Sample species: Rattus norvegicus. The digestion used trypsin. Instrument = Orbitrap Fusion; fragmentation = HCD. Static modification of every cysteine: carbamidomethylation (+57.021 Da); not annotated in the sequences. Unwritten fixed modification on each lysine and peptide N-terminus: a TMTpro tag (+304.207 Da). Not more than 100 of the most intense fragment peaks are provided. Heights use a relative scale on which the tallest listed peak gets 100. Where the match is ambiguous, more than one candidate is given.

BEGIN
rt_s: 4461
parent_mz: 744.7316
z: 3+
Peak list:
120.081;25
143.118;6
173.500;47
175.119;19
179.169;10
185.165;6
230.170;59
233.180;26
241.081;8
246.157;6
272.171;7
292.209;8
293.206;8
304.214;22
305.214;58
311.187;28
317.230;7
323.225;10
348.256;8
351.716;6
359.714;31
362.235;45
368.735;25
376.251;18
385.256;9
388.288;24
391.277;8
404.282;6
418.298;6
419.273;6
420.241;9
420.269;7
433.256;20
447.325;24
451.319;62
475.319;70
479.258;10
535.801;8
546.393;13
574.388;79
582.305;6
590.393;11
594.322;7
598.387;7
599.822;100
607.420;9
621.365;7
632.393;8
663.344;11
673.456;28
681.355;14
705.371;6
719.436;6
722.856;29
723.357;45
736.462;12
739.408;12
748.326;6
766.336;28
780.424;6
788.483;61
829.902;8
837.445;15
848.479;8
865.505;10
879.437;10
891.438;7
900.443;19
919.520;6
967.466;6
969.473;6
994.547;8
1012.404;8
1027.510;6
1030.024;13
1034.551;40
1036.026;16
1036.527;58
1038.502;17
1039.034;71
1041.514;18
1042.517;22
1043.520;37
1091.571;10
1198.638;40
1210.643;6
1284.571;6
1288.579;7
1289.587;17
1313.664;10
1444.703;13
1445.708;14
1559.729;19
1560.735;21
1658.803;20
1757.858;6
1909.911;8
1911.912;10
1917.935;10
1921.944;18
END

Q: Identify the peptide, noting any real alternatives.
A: GLVVDMDGFEEERK - 99%

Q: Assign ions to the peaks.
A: 120.081 (imm F); 304.214 (y2 2+); 305.214 (tag ion); 362.235 (b1); 368.735 (y3 2+); 433.256 (y4 2+); 447.325 (a2); 451.319 (y1); 475.319 (b2); 546.393 (a3); 574.388 (b3); 590.393 (y2-NH3); 599.822 (y7 2+); 607.420 (y2); 673.456 (b4); 719.436 (y3-NH3); 722.856 (y9 2+); 723.357 (y9 2+ isotope); 736.462 (y3); 788.483 (b5); 829.902 (y11 2+); 848.479 (y4-NH3); 865.505 (y4); 879.437 (y12 2+); 891.438 (b13 2+); 919.520 (b6); 994.547 (y5); 1034.551 (b7); 1091.571 (b8); 1198.638 (y7); 1313.664 (y8); 1444.703 (y9); 1445.708 (y9 isotope); 1559.729 (y10); 1560.735 (y10 isotope); 1658.803 (y11); 1757.858 (y12)

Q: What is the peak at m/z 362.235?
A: Ion b1 is the peak at m/z 362.235: the first residue (G), charge 1+.